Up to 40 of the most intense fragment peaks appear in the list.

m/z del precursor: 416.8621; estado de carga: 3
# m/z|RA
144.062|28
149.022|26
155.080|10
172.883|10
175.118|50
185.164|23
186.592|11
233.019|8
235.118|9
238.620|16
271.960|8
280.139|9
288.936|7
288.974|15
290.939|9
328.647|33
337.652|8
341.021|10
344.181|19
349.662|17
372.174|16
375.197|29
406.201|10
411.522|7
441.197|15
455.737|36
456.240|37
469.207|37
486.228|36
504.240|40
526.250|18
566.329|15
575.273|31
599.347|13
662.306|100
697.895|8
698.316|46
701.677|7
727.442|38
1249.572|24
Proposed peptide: [+26.0157]-HAHSQSAEAER
Est. probability: 0.70
Also possible: something unlisted, probability 0.30
Observed mass: 1247.564 Da
Explained peaks: y1 (175.118); b3^2+ (186.592); b2 (235.118); b6-H2O^2+ (328.647); b6^2+ (337.652); a3 (344.181); b3 (372.174); y3 (375.197); b4-H2O (441.197); y4-H2O (486.228); y4 (504.240); y5 (575.273); y6 (662.306)

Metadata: In terms of species, the sample is from Homo sapiens. Sample details: material: kidney glomeruli (laser-microdissected, FFPE biopsy); clinical group: control (time zero kidney transplant). enzyme=trypsin. MS used: Q Exactive.